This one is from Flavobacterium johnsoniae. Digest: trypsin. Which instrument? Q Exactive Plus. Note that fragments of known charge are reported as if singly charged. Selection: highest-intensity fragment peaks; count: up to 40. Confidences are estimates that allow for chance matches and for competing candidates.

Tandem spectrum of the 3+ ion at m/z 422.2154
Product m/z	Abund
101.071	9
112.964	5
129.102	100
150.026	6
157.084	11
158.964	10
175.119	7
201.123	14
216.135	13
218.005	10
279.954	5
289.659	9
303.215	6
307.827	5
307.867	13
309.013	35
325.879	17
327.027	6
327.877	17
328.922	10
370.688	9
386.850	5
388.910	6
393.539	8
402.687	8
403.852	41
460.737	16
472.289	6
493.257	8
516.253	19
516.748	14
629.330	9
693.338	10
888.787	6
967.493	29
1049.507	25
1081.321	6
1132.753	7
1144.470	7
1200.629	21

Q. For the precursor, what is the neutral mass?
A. Multiplying (m/z − 1.00728) by 3 gives a neutral mass of 1263.624 Da.

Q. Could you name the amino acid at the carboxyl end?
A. It is arginine (R).

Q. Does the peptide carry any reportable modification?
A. Yes: oxidation on M7.

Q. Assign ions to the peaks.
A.
| m/z | ion |
|---|---|
| 175.119 | y1 |
| 303.215 | y2 |
| 289.659 | y4++ |
| 693.338 | y5 |
| 460.737 | y7++ |
| 1049.507 | y8 |
| 216.135 | b2 |
| 402.687 | y6-NH3++ |
| 516.253 | y8-H2O++ |
| 516.748 | y8-NH3++ |
| 101.071 | immonium Q |

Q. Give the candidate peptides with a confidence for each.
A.
  SKEVQDM(+15.99)QKR: very strong, 99%